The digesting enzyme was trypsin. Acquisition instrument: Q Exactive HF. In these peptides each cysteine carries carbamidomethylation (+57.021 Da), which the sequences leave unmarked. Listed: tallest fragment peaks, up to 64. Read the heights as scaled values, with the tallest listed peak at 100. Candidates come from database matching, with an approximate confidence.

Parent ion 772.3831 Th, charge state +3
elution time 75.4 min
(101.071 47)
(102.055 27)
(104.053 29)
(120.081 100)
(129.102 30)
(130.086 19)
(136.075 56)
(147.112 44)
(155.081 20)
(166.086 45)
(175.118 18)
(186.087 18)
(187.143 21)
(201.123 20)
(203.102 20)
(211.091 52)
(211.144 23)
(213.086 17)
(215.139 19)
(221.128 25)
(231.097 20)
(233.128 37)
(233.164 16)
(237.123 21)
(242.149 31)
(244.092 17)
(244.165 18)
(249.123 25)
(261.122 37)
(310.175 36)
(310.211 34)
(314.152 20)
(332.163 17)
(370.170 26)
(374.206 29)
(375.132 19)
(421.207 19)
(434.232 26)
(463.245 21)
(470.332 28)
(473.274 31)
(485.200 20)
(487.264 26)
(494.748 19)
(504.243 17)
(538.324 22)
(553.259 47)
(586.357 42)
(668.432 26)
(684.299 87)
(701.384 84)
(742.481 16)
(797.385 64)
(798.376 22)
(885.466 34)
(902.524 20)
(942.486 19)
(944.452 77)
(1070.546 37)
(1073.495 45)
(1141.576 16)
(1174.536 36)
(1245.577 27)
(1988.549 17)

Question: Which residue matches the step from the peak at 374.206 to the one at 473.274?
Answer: The match is valine (V): gap 99.068, residue mass 99.068.

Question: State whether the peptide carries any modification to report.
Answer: Negative.

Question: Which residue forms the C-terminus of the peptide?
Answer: It is lysine (K).

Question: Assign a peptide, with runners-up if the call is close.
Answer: YPLVIDPSGQATEFIMNEYK
ID confidence: near certain, 98%

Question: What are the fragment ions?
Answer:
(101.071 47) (immonium Q)
(102.055 27) (immonium E)
(104.053 29) (immonium M)
(120.081 100) (immonium F)
(129.102 30) (y1-H2O)
(130.086 19) (y1-NH3)
(136.075 56) (immonium Y)
(147.112 44) (y1)
(155.081 20) (n/a)
(166.086 45) (n/a)
(175.118 18) (n/a)
(186.087 18) (internal-GQ)
(187.143 21) (n/a)
(201.123 20) (n/a)
(203.102 20) (internal-TE-CO)
(211.091 52) (n/a)
(211.144 23) (internal-PL)
(213.086 17) (internal-DP)
(215.139 19) (n/a)
(221.128 25) (n/a)
(231.097 20) (internal-TE)
(233.128 37) (a2)
(233.164 16) (n/a)
(237.123 21) (n/a)
(242.149 31) (n/a)
(244.092 17) (internal-NE)
(244.165 18) (n/a)
(249.123 25) (n/a)
(261.122 37) (b2)
(310.175 36) (y2)
(310.211 34) (internal-PLV)
(314.152 20) (n/a)
(332.163 17) (n/a)
(370.170 26) (internal-PSGQ)
(374.206 29) (b3)
(375.132 19) (internal-MNE)
(421.207 19) (y3-H2O)
(434.232 26) (n/a)
(463.245 21) (n/a)
(470.332 28) (n/a)
(473.274 31) (b4)
(485.200 20) (n/a)
(487.264 26) (n/a)
(494.748 19) (n/a)
(504.243 17) (n/a)
(538.324 22) (internal-PLVID)
(553.259 47) (y4)
(586.357 42) (b5)
(668.432 26) (n/a)
(684.299 87) (y5)
(701.384 84) (b6)
(742.481 16) (n/a)
(797.385 64) (y6)
(798.376 22) (n/a)
(885.466 34) (b8)
(902.524 20) (n/a)
(942.486 19) (b9)
(944.452 77) (y7)
(1070.546 37) (b10)
(1073.495 45) (y8)
(1141.576 16) (b11)
(1174.536 36) (y9)
(1245.577 27) (y10)
(1988.549 17) (n/a)

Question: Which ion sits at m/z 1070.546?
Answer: Assignment for m/z 1070.546: b10, i.e. the first 10 residues (YPLVIDPSGQ), charge 1+.

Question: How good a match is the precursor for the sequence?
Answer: Since the calculated m/z is 772.3803, the error works out to +3.6 ppm.

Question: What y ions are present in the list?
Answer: y1, y2, y4, y5, y6, y7, y8, y9 and y10.

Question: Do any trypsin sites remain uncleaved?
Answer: No missed cleavages.